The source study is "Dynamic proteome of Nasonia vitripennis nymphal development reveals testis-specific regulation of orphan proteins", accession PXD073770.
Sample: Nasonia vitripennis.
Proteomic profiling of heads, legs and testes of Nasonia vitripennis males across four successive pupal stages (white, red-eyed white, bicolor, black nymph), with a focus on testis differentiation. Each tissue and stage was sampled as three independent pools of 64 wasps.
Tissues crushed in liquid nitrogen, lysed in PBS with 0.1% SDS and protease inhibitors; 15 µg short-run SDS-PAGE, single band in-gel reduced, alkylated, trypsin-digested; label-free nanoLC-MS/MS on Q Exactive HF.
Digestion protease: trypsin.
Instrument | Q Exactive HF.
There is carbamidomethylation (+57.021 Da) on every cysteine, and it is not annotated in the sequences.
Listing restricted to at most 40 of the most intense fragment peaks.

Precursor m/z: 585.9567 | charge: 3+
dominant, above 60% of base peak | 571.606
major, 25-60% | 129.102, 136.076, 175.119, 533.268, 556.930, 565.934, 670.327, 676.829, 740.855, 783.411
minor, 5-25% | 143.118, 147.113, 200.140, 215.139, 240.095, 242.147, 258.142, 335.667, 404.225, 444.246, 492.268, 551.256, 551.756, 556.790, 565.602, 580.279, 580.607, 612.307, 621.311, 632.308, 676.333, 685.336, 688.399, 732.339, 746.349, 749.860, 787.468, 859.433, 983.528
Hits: {"SGIEQEESLLHESAAR": 0.99}
Theoretical neutral mass: 1754.8435 Da | Mass error: +2.7 ppm | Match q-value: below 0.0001 | Precursor neutral mass: 1754.848 Da
Peak labels:
- y1, 175.119
- b3, 258.142
- y6(2+), 335.667
- y4, 404.225
- y9(2+), 492.268
- y5, 533.268
- y10(2+), 556.790
- parent-NH3(3+), 580.279
- y11(2+), 621.311
- y6, 670.327
- y12-H2O(2+), 676.333
- y12(2+), 685.336
- y13-H2O(2+), 740.855
- y13(2+), 749.860
- y7, 783.411
- y9, 983.528